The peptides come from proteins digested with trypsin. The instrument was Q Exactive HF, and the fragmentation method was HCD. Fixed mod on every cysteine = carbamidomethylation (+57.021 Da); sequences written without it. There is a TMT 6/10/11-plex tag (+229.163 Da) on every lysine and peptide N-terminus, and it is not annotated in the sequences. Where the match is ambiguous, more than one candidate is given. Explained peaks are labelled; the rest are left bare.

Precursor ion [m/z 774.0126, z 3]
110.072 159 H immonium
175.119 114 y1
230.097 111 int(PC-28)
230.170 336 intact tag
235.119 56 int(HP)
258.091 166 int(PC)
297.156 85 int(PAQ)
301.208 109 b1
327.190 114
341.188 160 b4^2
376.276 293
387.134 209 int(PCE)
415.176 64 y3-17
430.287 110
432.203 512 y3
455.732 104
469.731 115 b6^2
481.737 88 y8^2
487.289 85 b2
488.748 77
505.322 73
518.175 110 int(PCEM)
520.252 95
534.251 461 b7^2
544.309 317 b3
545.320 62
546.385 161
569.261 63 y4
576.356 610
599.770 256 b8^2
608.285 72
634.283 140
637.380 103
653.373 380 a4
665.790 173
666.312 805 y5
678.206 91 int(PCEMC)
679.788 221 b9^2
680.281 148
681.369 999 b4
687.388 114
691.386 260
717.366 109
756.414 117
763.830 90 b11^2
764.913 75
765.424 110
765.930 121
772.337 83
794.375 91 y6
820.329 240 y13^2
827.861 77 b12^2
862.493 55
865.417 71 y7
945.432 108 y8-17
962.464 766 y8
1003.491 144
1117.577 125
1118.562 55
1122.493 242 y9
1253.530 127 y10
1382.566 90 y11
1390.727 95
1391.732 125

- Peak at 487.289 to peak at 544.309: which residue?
  For a gap of 57.020, the match is glycine (G), with residue mass 57.021.

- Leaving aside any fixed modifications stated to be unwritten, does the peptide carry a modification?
  The answer is no.

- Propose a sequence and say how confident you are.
  1. AWGHPCEMCPAQPHPCR	99%

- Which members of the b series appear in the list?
  b1, b2, b3, b4, b6, b7, b8, b9, b11 and b12.

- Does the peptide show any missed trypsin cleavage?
  None.

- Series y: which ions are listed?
  y1, y3, y4, y5, y6, y7, y8, y9, y10, y11 and y13.

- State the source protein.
  Fibrillin-1 (Fbn1, A6HPX0), residues 216 to 232.